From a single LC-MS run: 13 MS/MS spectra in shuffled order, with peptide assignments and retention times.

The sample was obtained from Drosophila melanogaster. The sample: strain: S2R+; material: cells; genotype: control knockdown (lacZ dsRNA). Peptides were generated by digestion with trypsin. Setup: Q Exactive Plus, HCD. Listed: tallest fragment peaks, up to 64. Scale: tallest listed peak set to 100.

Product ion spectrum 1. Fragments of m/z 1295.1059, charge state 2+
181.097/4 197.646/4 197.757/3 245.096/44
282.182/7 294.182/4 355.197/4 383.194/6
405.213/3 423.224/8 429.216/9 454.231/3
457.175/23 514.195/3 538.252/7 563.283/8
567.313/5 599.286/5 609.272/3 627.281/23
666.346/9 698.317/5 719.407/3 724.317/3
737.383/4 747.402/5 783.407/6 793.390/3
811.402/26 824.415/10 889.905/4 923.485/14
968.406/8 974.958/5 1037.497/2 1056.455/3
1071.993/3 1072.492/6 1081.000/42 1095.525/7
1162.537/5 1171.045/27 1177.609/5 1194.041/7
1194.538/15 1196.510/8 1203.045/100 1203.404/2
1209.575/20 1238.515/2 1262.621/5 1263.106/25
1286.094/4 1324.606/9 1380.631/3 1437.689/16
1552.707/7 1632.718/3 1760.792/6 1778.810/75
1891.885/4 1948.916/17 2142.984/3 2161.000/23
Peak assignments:
- 1203.045: y22²⁺
- 1778.810: y16
- 245.096: PM(ox) internal
- 1081.000: y20²⁺
- 1171.045: y22-CH4SO²⁺
- 811.402: b8
- 1263.106: precursor-CH4SO²⁺
- 457.175: PM(ox)PD internal
- 627.281: PM(ox)PDGL internal
- 2161.000: y20
- 1209.575: y11
- 1948.916: y18
- 1437.689: y13
- 1194.538: y22-NH3²⁺
- 923.485: y8
- 824.415: y7
- 429.216: b4
- 666.346: y5
- 1324.606: y12
- 423.224: y3
- 1194.041: y22-H2O²⁺
- 1095.525: y10
- 538.252: y4
- 282.182: b3
- 1552.707: y14
- 1072.492: y20-NH3²⁺
- 383.194: PDGL internal
- 1760.792: y16-H2O
- 783.407: a8
- 974.958: y18²⁺
- 698.317: b7
- 747.402: b8-CH4SO
- 1286.094: precursor-H2O²⁺
- 294.182: y2
- 737.383: y6
- 1891.885: y17
- 889.905: y16²⁺
- 2142.984: y20-H2O
- 1071.993: y20-H2O²⁺
- 514.195: PM(ox)PDG internal
- 405.213: y3-H2O
- 793.390: b8-H2O
- 1380.631: b13
- 1037.497: b10
Call: ALPM(ox)PDGLPEDIDNGDVSAKDEFK, probability 0.99
Recorded at 151.4 min

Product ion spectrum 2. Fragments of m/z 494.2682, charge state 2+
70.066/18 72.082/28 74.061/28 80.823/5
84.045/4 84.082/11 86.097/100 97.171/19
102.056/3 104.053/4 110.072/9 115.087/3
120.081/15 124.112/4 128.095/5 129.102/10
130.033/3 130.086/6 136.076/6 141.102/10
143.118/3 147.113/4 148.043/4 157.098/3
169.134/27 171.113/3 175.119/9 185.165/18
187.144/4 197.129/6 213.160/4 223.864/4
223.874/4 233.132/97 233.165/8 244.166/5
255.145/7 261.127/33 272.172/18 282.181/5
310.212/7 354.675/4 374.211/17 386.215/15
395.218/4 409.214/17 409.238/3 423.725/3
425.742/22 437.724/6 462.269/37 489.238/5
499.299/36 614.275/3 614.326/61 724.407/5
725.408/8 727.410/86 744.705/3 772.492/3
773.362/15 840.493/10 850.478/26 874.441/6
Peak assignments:
- 86.097: Imm-L/I
- 233.132: a2
- 727.410: y6
- 614.326: y5
- 462.269: precursor-CH4SO²⁺
- 499.299: y4
- 261.127: b2
- 272.172: y2
- 70.066: Imm-P
- 374.211: b3
- 386.215: y3
- 840.493: y7
- 175.119: y1
- 310.212: b3-CH4SO
- 255.145: y2-NH3
- 197.129: b2-CH4SO
- 489.238: b4
- 104.053: Imm-M
Call: M(ox)LLDLNPR, probability 0.99
Recorded at 111.4 min

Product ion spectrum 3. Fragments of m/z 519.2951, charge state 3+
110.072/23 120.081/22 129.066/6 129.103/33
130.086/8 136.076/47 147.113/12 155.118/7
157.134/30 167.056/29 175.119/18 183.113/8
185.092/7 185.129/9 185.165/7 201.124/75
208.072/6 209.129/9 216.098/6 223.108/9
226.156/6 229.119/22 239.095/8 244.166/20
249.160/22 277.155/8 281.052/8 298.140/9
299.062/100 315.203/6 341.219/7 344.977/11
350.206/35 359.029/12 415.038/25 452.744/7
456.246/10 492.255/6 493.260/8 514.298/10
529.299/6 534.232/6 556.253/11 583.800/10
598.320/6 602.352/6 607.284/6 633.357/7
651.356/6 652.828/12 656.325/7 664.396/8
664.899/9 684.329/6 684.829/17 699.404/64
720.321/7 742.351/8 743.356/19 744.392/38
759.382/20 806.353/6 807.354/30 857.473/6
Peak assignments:
- 699.404: y7
- 744.392: b7
- 350.206: y7²⁺
- 129.103: y1-H2O
- 249.160: y5-H2O²⁺
- 244.166: y2
- 147.113: y1
- 514.298: y10²⁺
- 456.246: PSSLA internal
- 130.086: y1-NH3
- 183.113: b2-NH3
- 857.473: b8
- 529.299: b5
- 226.156: y2-H2O
- 315.203: y3
- 602.352: y6
- 598.320: b6-H2O
Call: KAELSSQLPSSLAPK, probability 0.99
Recorded at 105.6 min

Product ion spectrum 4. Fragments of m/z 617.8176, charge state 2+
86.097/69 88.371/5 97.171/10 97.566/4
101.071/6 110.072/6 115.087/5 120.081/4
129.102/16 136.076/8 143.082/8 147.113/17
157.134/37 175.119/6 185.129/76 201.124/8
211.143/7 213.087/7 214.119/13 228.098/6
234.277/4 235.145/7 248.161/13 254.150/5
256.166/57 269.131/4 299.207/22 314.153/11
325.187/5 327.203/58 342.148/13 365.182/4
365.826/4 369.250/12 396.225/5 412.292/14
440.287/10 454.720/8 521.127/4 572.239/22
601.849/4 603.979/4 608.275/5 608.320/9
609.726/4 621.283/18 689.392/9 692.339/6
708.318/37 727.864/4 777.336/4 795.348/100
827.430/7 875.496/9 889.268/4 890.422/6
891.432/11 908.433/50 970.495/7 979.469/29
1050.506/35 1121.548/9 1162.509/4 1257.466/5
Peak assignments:
- 795.348: y8
- 185.129: b2
- 86.097: Imm-L/I
- 327.203: b4
- 256.166: b3
- 908.433: y9
- 157.134: a2
- 708.318: y7
- 1050.506: y11
- 979.469: y10
- 299.207: a4
- 621.283: y6
- 147.113: y1
- 129.102: y1-H2O
- 412.292: a5
- 248.161: y2
- 214.119: AAA internal
- 440.287: b5
- 1121.548: y12
- 143.082: AA internal
- 454.720: y9²⁺
- 201.124: LS internal
- 890.422: y9-H2O
- 115.087: AA-CO internal
- 777.336: y8-H2O
Call: LAAALSSGNSDTK, probability 0.99
Recorded at 49.6 min

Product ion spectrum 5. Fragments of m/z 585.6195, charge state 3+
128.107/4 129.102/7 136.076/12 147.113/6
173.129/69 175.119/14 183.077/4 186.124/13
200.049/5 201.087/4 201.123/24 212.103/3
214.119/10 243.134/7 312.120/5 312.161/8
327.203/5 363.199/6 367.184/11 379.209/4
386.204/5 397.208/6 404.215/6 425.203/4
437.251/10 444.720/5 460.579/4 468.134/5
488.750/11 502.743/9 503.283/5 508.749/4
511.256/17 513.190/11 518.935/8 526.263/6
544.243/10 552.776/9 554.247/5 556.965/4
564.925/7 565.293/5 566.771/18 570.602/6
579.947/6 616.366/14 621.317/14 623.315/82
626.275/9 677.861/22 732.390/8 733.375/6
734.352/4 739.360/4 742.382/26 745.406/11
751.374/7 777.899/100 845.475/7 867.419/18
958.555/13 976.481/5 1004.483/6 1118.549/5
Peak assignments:
- 623.315: y5
- 867.419: b7
- 566.771: b9²⁺
- 175.119: y1
- 136.076: Imm-Y
- 513.190: b3
- 367.184: y6-H2O²⁺
- 626.275: b4
- 502.743: b8²⁺
- 312.161: y5²⁺
- 751.374: y6
- 526.263: y4
- 1004.483: b8
- 579.947: precursor-NH3³⁺
- 363.199: y3
- 444.720: y7²⁺
- 976.481: a8
- 565.293: y10²⁺
- 739.360: b5
- 734.352: y6-NH3
- 425.203: b7-H2O²⁺
- 508.749: y9²⁺
- 379.209: LAGH internal
- 460.579: y12³⁺
Call: C(nem)FHLLAGHQPYSTR, probability 0.99
Recorded at 138.5 min

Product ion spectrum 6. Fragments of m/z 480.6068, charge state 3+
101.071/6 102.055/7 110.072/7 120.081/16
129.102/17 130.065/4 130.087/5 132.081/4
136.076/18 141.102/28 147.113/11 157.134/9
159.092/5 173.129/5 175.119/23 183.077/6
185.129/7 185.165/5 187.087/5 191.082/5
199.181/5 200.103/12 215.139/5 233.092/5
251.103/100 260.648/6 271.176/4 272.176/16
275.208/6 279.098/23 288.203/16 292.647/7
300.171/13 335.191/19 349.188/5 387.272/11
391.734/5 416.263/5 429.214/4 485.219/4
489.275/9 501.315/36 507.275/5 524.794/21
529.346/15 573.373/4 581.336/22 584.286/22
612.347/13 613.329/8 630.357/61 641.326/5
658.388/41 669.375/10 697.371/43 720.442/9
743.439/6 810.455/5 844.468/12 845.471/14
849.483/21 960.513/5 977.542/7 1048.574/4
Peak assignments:
- 630.357: y5
- 697.371: b6
- 501.315: y4
- 175.119: y1
- 584.286: b5
- 288.203: y2
- 612.347: y5-H2O
- 387.272: y3
- 669.375: a6
- 613.329: y5-NH3
- 292.647: b5²⁺
- 110.072: Imm-H
- 102.055: Imm-E
- 743.439: y6
- 349.188: b6²⁺
- 185.165: a2
- 810.455: b7
- 485.219: LHSM(ox) internal
- 271.176: y2-NH3
Call: VLHSM(ox)LLENVLR, probability 0.99
Apparently also in the isolation window: DYLAQEFNALKK (3+, m/z 480.59): y1 147.113, y2 275.208, b2 279.098, y5 573.373, y6 720.442, y7 849.483, y8 977.542, y9 1048.574
Recorded at 138.7 min

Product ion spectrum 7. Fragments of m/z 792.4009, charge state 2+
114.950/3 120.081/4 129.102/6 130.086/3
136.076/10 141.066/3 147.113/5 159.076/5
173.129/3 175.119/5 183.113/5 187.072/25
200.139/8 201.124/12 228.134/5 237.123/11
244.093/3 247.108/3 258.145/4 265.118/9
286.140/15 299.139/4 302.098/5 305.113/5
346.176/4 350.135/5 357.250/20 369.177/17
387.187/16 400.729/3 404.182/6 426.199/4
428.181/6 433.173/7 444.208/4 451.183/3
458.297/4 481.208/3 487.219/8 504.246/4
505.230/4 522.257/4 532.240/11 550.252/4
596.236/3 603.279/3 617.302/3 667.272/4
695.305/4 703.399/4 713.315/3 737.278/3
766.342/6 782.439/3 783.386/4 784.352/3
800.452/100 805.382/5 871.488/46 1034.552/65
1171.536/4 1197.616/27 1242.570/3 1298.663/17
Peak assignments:
- 800.452: y8
- 1034.552: y10
- 871.488: y9
- 1197.616: y11
- 187.072: b2
- 357.250: y3
- 369.177: b4-H2O
- 1298.663: y12
- 387.187: b4
- 286.140: b3
- 201.124: VT internal
- 532.240: b5-H2O
- 237.123: TY-CO internal
- 136.076: Imm-Y
- 265.118: TY internal
- 428.181: TYY internal
- 766.342: b7-H2O
- 129.102: y1-H2O
- 147.113: y1
- 159.076: a2
- 183.113: VT-H2O internal
- 550.252: b5
- 695.305: b6-H2O
- 458.297: y4
- 522.257: a5
- 703.399: y7
- 258.145: a3
- 444.208: PGSTT internal
- 247.108: TY-H2O internal
- 713.315: b6
- 782.439: y8-H2O
- 173.129: VT-CO internal
- 130.086: y1-NH3
- 784.352: b7
- 400.729: y8²⁺
Call: GEVTYYAPGSTTPLK, probability 0.99
Recorded at 109.0 min

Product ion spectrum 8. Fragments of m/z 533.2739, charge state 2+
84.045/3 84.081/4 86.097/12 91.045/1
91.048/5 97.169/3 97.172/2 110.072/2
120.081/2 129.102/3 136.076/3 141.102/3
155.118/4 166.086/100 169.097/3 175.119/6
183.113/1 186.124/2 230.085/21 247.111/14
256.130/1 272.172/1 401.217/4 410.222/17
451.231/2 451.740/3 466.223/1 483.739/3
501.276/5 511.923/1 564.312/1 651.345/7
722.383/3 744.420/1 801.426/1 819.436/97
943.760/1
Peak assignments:
- 819.436: y7
- 410.222: y7²⁺
- 247.111: b2
- 86.097: Imm-L/I
- 651.345: y5
- 175.119: y1
- 501.276: precursor-CH4SO²⁺
- 401.217: y7-H2O²⁺
- 483.739: y8²⁺
- 169.097: PA internal
- 722.383: y6
- 451.740: y8-CH4SO²⁺
- 141.102: PA-CO internal
- 84.045: Imm-E-H2O
- 120.081: Imm-F
- 451.231: y3
- 564.312: y4
- 801.426: y7-H2O
- 183.113: b2-CH4SO
- 256.130: PAS internal
Call: VM(ox)PASLFER, probability 0.99
Recorded at 111.0 min

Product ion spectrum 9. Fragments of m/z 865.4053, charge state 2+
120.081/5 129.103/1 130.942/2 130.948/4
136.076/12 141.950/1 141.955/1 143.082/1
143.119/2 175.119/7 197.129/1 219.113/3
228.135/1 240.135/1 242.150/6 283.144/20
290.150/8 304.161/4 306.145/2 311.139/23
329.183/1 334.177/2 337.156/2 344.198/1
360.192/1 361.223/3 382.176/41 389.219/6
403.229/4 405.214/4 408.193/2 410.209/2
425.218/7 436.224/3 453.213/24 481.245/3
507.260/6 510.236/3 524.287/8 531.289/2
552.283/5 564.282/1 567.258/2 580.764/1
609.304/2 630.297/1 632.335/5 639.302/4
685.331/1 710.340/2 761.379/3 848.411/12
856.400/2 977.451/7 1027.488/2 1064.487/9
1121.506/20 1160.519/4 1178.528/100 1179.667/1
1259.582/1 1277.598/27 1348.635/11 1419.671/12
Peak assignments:
- 1178.528: y11
- 382.176: b3
- 1277.598: y12
- 453.213: b4
- 311.139: b2
- 283.144: a2
- 1121.506: y10
- 136.076: Imm-Y
- 1419.671: y14
- 848.411: y7
- 1348.635: y13
- 1064.487: y9
- 524.287: a5
- 290.150: FAA internal
- 977.451: y8
- 175.119: y1
- 425.218: a4
- 389.219: FAAV internal
- 242.150: AAV internal
- 632.335: y5
- 552.283: b5
- 120.081: Imm-F
- 304.161: y2
- 1160.519: y11-H2O
- 403.229: y3
- 639.302: y12²⁺
- 219.113: FA internal
- 761.379: y6
- 531.289: y4
- 710.340: y14²⁺
- 856.400: precursor-H2O²⁺
- 609.304: b6
- 1259.582: y12-H2O
- 329.183: TQV internal
- 580.764: y11-H2O²⁺
- 630.297: y12-H2O²⁺
- 228.135: QV internal
- 143.082: AA internal
Call: YFAAVGGSESETQVER, probability 0.99
Recorded at 95.5 min

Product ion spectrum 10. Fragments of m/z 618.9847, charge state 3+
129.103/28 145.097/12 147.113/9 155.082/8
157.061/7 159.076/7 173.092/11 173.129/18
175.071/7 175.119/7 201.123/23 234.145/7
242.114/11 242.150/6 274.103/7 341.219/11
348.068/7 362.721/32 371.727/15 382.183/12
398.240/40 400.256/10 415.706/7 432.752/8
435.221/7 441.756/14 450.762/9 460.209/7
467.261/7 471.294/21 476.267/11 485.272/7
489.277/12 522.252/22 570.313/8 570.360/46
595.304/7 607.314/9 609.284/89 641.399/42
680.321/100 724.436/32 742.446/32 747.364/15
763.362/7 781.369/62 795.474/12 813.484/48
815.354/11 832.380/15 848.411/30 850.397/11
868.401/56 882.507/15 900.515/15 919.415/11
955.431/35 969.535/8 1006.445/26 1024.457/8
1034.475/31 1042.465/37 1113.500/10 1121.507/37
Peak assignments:
- 680.321: y7
- 609.284: y6
- 781.369: y8
- 868.401: y9
- 813.484: b9
- 570.360: b6
- 641.399: b7
- 398.240: b9-H2O²⁺
- 1042.465: y11
- 955.431: y10
- 724.436: b8-H2O
- 362.721: b8-H2O²⁺
- 742.446: b8
- 129.103: y1-H2O
- 522.252: y5
- 471.294: b5
- 882.507: b10-H2O
- 900.515: b10
- 371.727: b8²⁺
- 441.756: b10-H2O²⁺
- 145.097: TA-CO internal
- 795.474: b9-H2O
- 382.183: y8-H2O²⁺
- 341.219: AVAV internal
- 850.397: y9-H2O
- 173.092: TA internal
- 1113.500: y12
- 400.256: b4
- 450.762: b10²⁺
- 147.113: y1
- 155.082: TA-H2O internal
- 1024.457: y11-H2O
- 969.535: b11-H2O
- 763.362: y8-H2O
- 435.221: y4
- 234.145: y2
- 159.076: AS internal
- 157.061: SS-H2O internal
- 485.272: b11-H2O²⁺
- 175.071: SS internal
- 242.150: AVA internal
Call: KTAVAVATASSSTASSNSSK, probability 0.99
Apparently also in the isolation window: ISGETEESVQR (2+, m/z 617.80): y1 175.119, b2 201.123, y4 489.277, y6 747.364, y7 848.411, y9 1034.475, y10 1121.507
Recorded at 38.7 min

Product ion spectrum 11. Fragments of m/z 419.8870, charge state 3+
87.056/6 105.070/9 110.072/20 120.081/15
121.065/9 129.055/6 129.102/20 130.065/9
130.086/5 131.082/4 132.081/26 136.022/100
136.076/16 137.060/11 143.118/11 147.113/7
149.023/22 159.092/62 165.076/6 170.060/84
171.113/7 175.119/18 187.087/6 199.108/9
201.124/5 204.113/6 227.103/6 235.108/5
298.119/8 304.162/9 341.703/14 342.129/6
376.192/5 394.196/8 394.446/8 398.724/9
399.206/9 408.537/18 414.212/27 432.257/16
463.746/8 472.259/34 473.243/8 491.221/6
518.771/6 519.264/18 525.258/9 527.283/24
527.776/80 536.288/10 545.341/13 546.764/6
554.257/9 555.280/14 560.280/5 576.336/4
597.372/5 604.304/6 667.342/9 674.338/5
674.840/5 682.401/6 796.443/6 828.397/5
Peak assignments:
- 527.776: y8-NH3²⁺
- 159.092: Imm-W
- 472.259: y7²⁺
- 414.212: precursor-NH3³⁺
- 527.283: y8-H2O²⁺
- 110.072: Imm-H
- 175.119: y1
- 432.257: y3
- 120.081: Imm-F
- 341.703: y5²⁺
- 545.341: y4
- 536.288: y8²⁺
- 304.162: y2
- 398.724: y6²⁺
- 463.746: y7-NH3²⁺
- 298.119: b2-NH3
- 682.401: y5
- 87.056: Imm-N
- 796.443: y6
Call: WQFNHLKER, probability 0.99
Recorded at 74.4 min

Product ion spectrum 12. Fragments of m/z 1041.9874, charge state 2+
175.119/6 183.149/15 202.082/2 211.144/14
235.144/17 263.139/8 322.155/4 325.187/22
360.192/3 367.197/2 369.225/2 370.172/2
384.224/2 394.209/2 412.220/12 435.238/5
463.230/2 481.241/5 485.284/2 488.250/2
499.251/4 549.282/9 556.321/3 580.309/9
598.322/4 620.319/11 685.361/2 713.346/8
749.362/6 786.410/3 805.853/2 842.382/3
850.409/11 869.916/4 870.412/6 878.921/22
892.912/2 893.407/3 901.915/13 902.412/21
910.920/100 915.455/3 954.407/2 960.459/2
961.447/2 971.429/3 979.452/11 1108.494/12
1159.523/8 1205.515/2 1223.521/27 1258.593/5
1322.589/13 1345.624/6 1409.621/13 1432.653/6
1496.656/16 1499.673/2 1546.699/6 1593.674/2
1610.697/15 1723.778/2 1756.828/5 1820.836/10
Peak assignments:
- 910.920: y16²⁺
- 1223.521: y10
- 878.921: y16-CH4SO²⁺
- 325.187: PLN internal
- 902.412: y16-NH3²⁺
- 235.144: a2
- 1496.656: y13
- 183.149: PL-CO internal
- 1610.697: y14
- 211.144: PL internal
- 901.915: y16-H2O²⁺
- 1322.589: y11
- 1409.621: y12
- 412.220: PLNS internal
- 1108.494: y9
- 620.319: y5
- 850.409: y7
- 979.452: y8
- 1820.836: y16
- 549.282: y4
- 263.139: b2
- 1159.523: y10-CH4SO
- 175.119: y1
- 749.362: y6
- 1546.699: y14-CH4SO
- 1345.624: y12-CH4SO
- 1432.653: y13-CH4SO
- 1258.593: y11-CH4SO
- 1756.828: y16-CH4SO
- 435.238: y3
- 322.155: y2
- 598.322: PLNSSV internal
- 499.251: PLNSS internal
- 360.192: b3
- 786.410: y7-CH4SO
- 556.321: y5-CH4SO
- 915.455: y8-CH4SO
- 1593.674: y14-NH3
- 1723.778: y15
- 485.284: y4-CH4SO
- 202.082: NS internal
- 805.853: y14²⁺
- 685.361: y6-CH4SO
- 960.459: y17²⁺
- 961.447: y8-H2O
- 1205.515: y10-H2O
Call: YVPLNSSVDEETEANLM(ox)R, probability 0.99
Recorded at 123.2 min

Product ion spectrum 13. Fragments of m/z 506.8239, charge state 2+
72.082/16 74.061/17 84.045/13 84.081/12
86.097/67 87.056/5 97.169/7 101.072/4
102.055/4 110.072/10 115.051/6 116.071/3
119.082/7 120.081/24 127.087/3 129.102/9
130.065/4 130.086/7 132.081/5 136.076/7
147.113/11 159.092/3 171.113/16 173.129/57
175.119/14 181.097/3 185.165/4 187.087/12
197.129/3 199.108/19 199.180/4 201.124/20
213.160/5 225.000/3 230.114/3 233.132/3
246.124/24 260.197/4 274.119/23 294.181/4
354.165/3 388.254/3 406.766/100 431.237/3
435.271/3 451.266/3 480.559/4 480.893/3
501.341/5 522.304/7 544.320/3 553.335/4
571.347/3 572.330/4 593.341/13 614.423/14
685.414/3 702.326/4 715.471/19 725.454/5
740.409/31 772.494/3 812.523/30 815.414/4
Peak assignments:
- 406.766: y7²⁺
- 86.097: Imm-L/I
- 173.129: a2
- 812.523: y7
- 201.124: b2
- 199.108: PT internal
- 715.471: y6
- 74.061: Imm-T
- 171.113: PT-CO internal
- 614.423: y5
- 84.045: Imm-Q-NH3
- 84.081: Imm-K-NH3
- 147.113: y1
- 129.102: y1-H2O
- 130.086: y1-NH3
- 501.341: y4
- 553.335: PTLLQ internal
- 260.197: y2
- 101.072: Imm-Q
- 181.097: PT-H2O internal
- 388.254: y3
Call: SLPTLLQLK, probability 0.99
Apparently also in the isolation window: SWFAAYIR (2+, m/z 507.26): y1 175.119, b2 274.119, y3 451.266, y4 522.304, y5 593.341, y6 740.409
Recorded at 160.1 min